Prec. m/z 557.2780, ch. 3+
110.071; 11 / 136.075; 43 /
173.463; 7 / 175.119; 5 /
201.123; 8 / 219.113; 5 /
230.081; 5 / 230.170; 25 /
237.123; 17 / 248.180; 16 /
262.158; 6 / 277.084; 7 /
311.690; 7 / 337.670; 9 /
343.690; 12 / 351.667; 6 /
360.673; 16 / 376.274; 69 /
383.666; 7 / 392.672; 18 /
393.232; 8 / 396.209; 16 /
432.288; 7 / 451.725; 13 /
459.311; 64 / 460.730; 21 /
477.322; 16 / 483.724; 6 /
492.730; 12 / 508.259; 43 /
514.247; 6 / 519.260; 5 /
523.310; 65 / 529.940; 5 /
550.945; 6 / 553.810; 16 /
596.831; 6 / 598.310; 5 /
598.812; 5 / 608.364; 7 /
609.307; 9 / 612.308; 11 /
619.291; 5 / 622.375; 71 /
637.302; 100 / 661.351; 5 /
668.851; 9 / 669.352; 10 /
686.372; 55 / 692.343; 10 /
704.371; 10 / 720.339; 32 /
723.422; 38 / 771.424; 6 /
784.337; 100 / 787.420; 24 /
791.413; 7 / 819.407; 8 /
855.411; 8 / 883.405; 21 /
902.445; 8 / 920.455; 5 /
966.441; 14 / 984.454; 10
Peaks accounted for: 136.075 -> immonium Y, 201.123 -> internal VT, 230.170 -> cleaved tag, 262.158 -> y2^2, 277.084 -> internal EM[+15.9949], 311.690 -> y3-CH4SO^2, 343.690 -> y3^2, 376.274 -> y1, 393.232 -> b1, 459.311 -> y2-CH4SO, 508.259 -> b2, 523.310 -> y2, 609.307 -> a3, 619.291 -> b3-H2O, 622.375 -> y3-CH4SO, 637.302 -> b3, 669.352 -> y3-NH3, 686.372 -> y3, 720.339 -> b4-CH4SO, 723.422 -> y4-CH4SO, 784.337 -> b4, 787.420 -> y4, 819.407 -> b5-CH4SO, 855.411 -> a5, 883.405 -> b5, 920.455 -> b6-CH4SO, 966.441 -> b6-H2O, 984.454 -> b6
What it could be: {"[+229.1629]-YDEM[+15.9949]VTYM[+15.9949]K[+229.1629]": "secure"}
PTMs: a TMT 6/10/11-plex tag on the N-terminus, oxidation on M4, oxidation on M8 and a TMT 6/10/11-plex tag on K9; Molecular formula: C68[13C]8H118N12[15N]2O23S2; Calculated monoisotopic mass: 1668.8145 Da; Precursor error: -1.4 ppm; Intensity explained: 72%; Cleavages seen: 8 of 8; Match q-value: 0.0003; From protein: 14-3-3 domain-containing protein (CTHT_0054160, G0SBN0)

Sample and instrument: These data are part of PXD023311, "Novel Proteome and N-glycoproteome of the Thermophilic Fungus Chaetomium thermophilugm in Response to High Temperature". Sample source (organism): Thermochaetoides thermophila. For digestion, trypsin was used. MS2 spectra: HCD, acquired on Q Exactive Plus.